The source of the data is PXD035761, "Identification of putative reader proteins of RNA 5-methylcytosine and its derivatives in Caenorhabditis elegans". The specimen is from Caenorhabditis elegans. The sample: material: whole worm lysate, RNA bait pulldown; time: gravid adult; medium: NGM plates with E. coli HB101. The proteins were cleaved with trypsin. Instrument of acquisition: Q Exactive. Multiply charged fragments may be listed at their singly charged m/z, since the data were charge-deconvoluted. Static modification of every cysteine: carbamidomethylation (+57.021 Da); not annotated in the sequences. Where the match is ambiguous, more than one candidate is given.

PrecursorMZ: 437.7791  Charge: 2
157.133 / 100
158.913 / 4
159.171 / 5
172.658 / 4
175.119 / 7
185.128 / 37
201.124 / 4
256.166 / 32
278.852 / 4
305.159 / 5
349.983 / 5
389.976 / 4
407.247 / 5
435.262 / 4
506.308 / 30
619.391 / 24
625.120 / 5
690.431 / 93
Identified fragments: [(157.13, "a2"), (690.43, "y6"), (185.13, "b2"), (256.17, "b3"), (506.31, "y4"), (619.39, "y5"), (175.12, "y1"), (305.16, "y2-NH3")]
Best candidate: AIALALFR [confident]
Elemental formula: C42H71N11O9 | Mass error: +0.0 ppm | Intensity explained: 88% | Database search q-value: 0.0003 | Source protein: DNA replication licensing factor MCM2 (mcm-2, Q9XXI9) | Location: 469-476 | Observed mass: 873.544 Da